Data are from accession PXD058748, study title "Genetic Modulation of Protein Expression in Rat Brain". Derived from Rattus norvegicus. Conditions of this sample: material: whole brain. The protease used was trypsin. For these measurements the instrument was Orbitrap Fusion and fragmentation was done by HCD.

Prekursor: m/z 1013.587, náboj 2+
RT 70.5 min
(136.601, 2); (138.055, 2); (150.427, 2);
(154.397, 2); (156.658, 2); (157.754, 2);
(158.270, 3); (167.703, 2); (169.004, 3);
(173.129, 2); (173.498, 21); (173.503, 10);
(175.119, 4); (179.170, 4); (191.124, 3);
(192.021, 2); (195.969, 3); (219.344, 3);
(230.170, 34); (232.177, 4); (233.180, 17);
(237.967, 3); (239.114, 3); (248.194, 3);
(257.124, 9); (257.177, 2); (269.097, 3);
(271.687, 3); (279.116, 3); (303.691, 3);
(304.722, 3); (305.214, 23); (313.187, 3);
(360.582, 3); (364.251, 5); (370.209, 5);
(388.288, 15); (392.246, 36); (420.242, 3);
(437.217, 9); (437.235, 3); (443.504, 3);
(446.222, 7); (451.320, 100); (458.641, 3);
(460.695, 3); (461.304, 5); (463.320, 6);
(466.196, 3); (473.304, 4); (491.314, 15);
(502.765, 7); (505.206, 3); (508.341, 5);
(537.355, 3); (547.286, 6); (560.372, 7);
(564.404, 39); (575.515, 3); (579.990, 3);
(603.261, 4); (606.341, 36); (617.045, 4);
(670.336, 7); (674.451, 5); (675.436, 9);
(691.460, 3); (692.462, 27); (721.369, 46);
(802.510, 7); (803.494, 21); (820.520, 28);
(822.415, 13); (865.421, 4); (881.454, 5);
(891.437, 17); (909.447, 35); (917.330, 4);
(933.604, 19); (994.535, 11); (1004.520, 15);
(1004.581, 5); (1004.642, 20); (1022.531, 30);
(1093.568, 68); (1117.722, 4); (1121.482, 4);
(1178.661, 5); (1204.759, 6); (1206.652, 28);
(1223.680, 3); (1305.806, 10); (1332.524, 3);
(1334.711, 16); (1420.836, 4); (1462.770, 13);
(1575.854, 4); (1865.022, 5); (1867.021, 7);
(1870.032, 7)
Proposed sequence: (+304.21)-SVDDTSLAIQQIK(+304.21) [0.99]
PTMs: a TMTpro tag on the N-terminus and a TMTpro tag on K13
Calculated monoisotopic mass: 2025.1603 Da
Share of listed intensity explained: 71%
Bond coverage: 12 of 12
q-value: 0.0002
Precursor neutral mass: 2025.159 Da
Order taken from the database: none
Peak identities:
y1+ 451.320
y2+ 564.404
y3+ 692.462
y4+ 820.520
y5+ 933.604
y6+ 1004.642
y7+ 1117.722
y8+ 1204.759
y9+ 1305.806
y10+ 1420.836
b1+ 392.246
b2+ 491.314
b3+ 606.341
b4+ 721.369
b5+ 822.415
b6+ 909.447
b7+ 1022.531
b8+ 1093.568
b9+ 1206.652
b10+ 1334.711
b11+ 1462.770
b12+ 1575.854
y3-H2O+ 674.451
y3-NH3+ 675.436
y4-H2O+ 802.510
y4-NH3+ 803.494
b2-H2O+ 473.304
b6-H2O+ 891.437
b7-H2O+ 1004.520
a1+ 364.251
a2+ 463.320
a6+ 881.454
a7+ 994.535
a9+ 1178.661
p-H2O++ 1004.581
int QQ 257.124
int AIQ 313.187
int IQQ 370.209
whole tag 305.214